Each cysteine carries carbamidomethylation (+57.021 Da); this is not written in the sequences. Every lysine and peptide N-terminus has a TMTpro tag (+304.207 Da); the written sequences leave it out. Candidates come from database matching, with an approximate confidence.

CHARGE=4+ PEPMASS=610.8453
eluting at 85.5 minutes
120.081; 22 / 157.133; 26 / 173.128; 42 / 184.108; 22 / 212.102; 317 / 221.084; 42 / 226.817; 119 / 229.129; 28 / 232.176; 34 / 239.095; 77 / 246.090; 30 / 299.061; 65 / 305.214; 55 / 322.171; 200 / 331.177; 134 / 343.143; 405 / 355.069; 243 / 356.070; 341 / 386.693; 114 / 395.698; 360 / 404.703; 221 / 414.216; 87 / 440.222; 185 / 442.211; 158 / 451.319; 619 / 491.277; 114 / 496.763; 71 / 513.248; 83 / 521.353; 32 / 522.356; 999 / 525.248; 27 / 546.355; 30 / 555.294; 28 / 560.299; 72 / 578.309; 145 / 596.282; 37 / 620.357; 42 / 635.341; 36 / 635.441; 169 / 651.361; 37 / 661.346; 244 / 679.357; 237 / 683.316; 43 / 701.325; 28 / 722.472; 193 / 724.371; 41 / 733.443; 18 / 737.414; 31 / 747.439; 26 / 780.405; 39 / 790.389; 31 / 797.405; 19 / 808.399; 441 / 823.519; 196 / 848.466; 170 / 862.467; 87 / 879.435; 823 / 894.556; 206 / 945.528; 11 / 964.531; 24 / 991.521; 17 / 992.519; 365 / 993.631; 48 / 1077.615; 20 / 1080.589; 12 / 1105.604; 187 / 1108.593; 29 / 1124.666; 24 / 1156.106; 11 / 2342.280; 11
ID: GESTEALLPNMVATSLAK
Estimated confidence: 99%
Not ruled out: none
PTMs: only the fixed ones; Chemical formula: C94[13C]14H184N22[15N]4O34S; Calculated monoisotopic mass: 2439.3540 Da; Share of listed intensity explained: 66%; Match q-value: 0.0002
Assigned peaks: 522.356: y2, 879.435: b6, 451.319: y1, 808.399: b5, 343.143: int. PNM, 992.519: b7, 212.102: int. PN, 661.346: b4-H2O, 679.357: b4, 894.556: y6, 823.519: y5, 722.472: y4, 1105.604: b8, 635.441: y3, 442.211: int. PNMV, 578.309: b3, 491.277: b2, 513.248: int. PNMVA, 560.299: b3-H2O, 305.214: intact tag, 993.631: y7, 780.405: a5, 651.361: a4, 790.389: b5-H2O, 246.090: int. NM, 1124.666: y8, 964.531: a7, 184.108: int. PN-CO, 1077.615: a8

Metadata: Peptides were produced with trypsin as the protease. Note that the instrument was Orbitrap Fusion Lumos.